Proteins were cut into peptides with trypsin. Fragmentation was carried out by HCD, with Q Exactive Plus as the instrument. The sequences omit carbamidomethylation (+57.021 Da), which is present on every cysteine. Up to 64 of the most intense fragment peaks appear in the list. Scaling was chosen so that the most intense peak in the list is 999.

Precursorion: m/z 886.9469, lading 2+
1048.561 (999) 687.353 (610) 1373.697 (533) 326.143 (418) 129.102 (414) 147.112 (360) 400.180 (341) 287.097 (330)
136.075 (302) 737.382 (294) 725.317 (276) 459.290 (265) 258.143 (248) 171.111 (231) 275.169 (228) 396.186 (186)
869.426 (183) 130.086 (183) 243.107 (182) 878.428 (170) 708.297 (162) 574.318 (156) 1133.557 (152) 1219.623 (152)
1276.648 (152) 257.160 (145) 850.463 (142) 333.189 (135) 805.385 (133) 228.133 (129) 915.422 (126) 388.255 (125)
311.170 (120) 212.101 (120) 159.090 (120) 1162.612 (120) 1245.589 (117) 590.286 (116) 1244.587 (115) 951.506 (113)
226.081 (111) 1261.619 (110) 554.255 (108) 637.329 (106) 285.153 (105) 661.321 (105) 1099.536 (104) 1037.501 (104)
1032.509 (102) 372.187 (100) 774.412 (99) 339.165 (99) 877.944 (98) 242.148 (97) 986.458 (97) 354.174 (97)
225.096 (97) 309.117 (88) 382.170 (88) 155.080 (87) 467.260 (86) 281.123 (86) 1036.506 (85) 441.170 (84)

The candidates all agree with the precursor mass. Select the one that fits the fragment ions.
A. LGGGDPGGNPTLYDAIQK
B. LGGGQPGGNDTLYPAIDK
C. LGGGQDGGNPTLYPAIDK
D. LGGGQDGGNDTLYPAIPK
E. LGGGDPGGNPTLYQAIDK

A, sequence LGGGDPGGNPTLYDAIQK.

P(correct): 99%
Peak identities: 147.112 -> y1+, 275.169 -> y2+, 388.255 -> y3+, 459.290 -> y4+, 574.318 -> y5+, 737.382 -> y6+, 850.463 -> y7+, 951.506 -> y8+, 1048.561 -> y9+, 1162.612 -> y10+, 1219.623 -> y11+, 1276.648 -> y12+, 1373.697 -> y13+, 687.353 -> y13++, 171.111 -> b2+, 228.133 -> b3+, 285.153 -> b4+, 400.180 -> b5+, 554.255 -> b7+, 725.317 -> b9+, 1036.506 -> b12+, 129.102 -> y1-H2O+, 130.086 -> y1-NH3+, 257.160 -> y2-H2O+, 258.143 -> y2-NH3+, 382.170 -> b5-H2O+, 708.297 -> b9-NH3+, 372.187 -> a5+, 877.944 -> precursor-H2O++, 878.428 -> precursor-NH3++, 155.080 -> PG internal, 212.101 -> NP internal, 242.148 -> IQ internal, 287.097 -> GGGD internal, 326.143 -> PGGN internal, 136.075 -> immonium Y, 1037.501 -> b12+ isotope